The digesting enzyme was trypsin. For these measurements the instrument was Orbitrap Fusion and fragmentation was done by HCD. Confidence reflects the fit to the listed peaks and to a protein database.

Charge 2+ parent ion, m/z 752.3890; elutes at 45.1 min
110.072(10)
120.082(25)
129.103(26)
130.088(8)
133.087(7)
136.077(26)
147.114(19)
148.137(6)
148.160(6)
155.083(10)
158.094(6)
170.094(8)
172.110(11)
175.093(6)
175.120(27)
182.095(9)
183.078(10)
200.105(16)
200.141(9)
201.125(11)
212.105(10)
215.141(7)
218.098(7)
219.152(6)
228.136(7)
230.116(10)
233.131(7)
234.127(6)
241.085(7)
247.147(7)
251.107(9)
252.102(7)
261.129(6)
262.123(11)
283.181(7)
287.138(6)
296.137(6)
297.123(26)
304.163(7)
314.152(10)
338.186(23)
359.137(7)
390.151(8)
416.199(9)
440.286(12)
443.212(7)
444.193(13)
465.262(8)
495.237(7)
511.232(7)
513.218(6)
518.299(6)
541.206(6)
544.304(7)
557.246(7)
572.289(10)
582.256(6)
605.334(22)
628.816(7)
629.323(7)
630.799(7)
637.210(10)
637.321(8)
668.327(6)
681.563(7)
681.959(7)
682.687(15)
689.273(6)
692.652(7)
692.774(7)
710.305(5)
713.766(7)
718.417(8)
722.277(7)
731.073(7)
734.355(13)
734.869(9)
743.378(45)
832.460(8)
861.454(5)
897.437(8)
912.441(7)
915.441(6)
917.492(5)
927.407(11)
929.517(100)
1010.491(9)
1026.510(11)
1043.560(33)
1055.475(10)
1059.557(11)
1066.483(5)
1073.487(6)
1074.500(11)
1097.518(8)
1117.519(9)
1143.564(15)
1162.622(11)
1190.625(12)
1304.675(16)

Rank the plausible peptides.
  QANFNPNISTLER (0.99)

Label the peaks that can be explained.
120.08 F immonium, 158.09 y1-17, 172.11 a2, 175.12 y1, 182.10 b2-18, 183.08 b2-17, 200.11 b2, 200.14 int(NI-28), 201.13 int(IS), 212.11 int(NP), 215.14 int(TL), 228.14 int(NI), 234.13 int(NF-28), 262.12 int(NF), 287.14 y2-17, 296.14 b3-18, 297.12 b3-17, 304.16 y2, 314.15 b3, 443.21 b4-18, 444.19 b4-17, 465.26 y8(2+), 518.30 y4, 557.25 b5-18, 605.33 y5, 718.42 y6, 743.38 prec-18(2+), 832.46 y7, 929.52 y8, 1043.56 y9, 1190.63 y10, 1304.68 y11

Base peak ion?
m/z 929.517 is labelled y8, which refers to the last 8 residues (PNISTLER), charge 1+.

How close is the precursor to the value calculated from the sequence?
The mass error is +10.4 ppm, as the calculated m/z is 752.3812.

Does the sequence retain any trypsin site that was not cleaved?
No site was missed.